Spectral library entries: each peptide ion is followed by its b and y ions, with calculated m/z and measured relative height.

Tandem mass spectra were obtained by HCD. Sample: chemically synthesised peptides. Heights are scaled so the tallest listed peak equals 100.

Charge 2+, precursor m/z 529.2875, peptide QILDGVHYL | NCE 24
132.102 | 5 = y1
242.150 | 30 = b2
295.165 | 15 = y2
352.174 | 2 = y6++
355.234 | 4 = b3
382.208 | 3 = b7++
408.716 | 49 = y7++
432.224 | 28 = y3
463.740 | 11 = b8++
465.258 | 1 = y8++
470.261 | 2 = b4
531.293 | 7 = y4
588.314 | 63 = y5
703.341 | 99 = y6
763.410 | 4 = b7
816.425 | 100 = y7
929.509 | 5 = y8

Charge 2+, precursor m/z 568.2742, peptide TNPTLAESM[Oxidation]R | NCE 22
216.098 | 20 = b2
409.186 | 2 = y3
414.198 | 2 = b4
460.729 | 100 = y8++
517.750 | 2 = y9++
527.282 | 2 = b5
538.229 | 5 = y4
598.320 | 1 = b6
609.266 | 13 = y5
722.350 | 5 = y6
823.398 | 3 = y7
920.451 | 28 = y8

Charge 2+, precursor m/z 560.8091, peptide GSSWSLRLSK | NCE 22
145.061 | 6 = b2
147.113 | 31 = y1
232.093 | 3 = b3
234.145 | 23 = y2
347.229 | 13 = y3
387.698 | 3 = b7++
418.172 | 6 = b4
444.240 | 3 = b8++
445.266 | 37 = y7++
487.756 | 7 = b9++
488.782 | 100 = y8++
503.330 | 14 = y4
505.204 | 3 = b5
532.298 | 24 = y9++
616.414 | 18 = y5
618.288 | 3 = b6
703.446 | 62 = y6
774.389 | 11 = b7
887.473 | 17 = b8
889.525 | 15 = y7
974.505 | 27 = b9
976.557 | 8 = y8

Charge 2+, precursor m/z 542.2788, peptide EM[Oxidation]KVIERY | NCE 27
277.085 | 19 = b2
338.182 | 17 = y2
404.240 | 31 = y6++
451.742 | 34 = b7++
467.225 | 25 = y3
477.758 | 45 = y7++
504.249 | 12 = b4
580.309 | 100 = y4
679.377 | 68 = y5
746.375 | 7 = b6
807.472 | 64 = y6

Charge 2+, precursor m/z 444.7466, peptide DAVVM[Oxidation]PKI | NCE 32
132.102 | 3 = y1
187.071 | 60 = b2
260.197 | 16 = y2
286.140 | 12 = b3
302.180 | 4 = y5++
351.715 | 2 = y6++
357.250 | 100 = y3
385.208 | 1 = b4
504.285 | 33 = y4
603.353 | 58 = y5
702.422 | 30 = y6
773.459 | 2 = y7

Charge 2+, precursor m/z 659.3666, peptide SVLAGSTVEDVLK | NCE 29
147.113 | 8 = y1
187.108 | 78 = b2
260.197 | 7 = y2
300.192 | 64 = b3
359.265 | 5 = y3
371.229 | 15 = b4
428.250 | 2 = b5
474.292 | 6 = y4
509.774 | 3 = y10++
566.316 | 22 = y11++
603.335 | 11 = y5
702.403 | 12 = y6
803.451 | 17 = y7
890.483 | 19 = y8
947.504 | 100 = y9
1018.542 | 78 = y10
1131.626 | 39 = y11

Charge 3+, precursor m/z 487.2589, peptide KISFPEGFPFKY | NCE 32
182.081 | 4 = y1
242.186 | 2 = b2
277.652 | 58 = y4++
287.173 | 6 = b5++
310.176 | 62 = y2
329.218 | 3 = b3
351.186 | 2 = y5++
351.695 | 6 = b6++
380.205 | 2 = b7++
457.245 | 22 = y3
476.287 | 80 = b4
492.745 | 2 = y8++
554.297 | 100 = y4
573.340 | 7 = b5
701.366 | 5 = y5
702.382 | 9 = b6
758.387 | 13 = y6
759.404 | 63 = b7
887.430 | 4 = y7
906.472 | 6 = b8

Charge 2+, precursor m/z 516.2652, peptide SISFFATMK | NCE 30
147.113 | 3 = y1
201.123 | 22 = b2
278.153 | 4 = y2
288.155 | 3 = b3
379.201 | 7 = y3
450.238 | 7 = y4
597.307 | 16 = y5
744.375 | 12 = y6
831.407 | 100 = y7

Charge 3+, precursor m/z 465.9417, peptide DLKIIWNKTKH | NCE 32
156.077 | 100 = y1
229.118 | 9 = b2
314.182 | 2 = y5++
357.213 | 2 = b3
385.219 | 5 = y3
407.222 | 5 = y6++
463.764 | 5 = y7++
470.297 | 8 = b4
513.314 | 5 = y4
520.306 | 10 = y8++
583.381 | 5 = b5
584.353 | 10 = y9++
620.874 | 4 = b10++
627.357 | 5 = y5
813.437 | 5 = y6

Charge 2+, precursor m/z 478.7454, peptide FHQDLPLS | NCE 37
106.050 | 27 = y1
110.071 | 26 = immonium H
219.134 | 6 = y2
264.614 | 10 = b4++
285.135 | 75 = b2
316.187 | 8 = y3
369.682 | 2 = b6++
413.193 | 19 = b3
528.220 | 100 = b4
641.304 | 83 = b5
738.357 | 3 = b6

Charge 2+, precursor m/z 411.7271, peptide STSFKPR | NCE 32
175.119 | 19 = y1
189.087 | 19 = b2
272.172 | 36 = y2
274.171 | 6 = y4++
317.687 | 25 = y5++
368.211 | 15 = y6++
400.267 | 32 = y3
547.335 | 40 = y4
634.367 | 100 = y5
735.415 | 4 = y6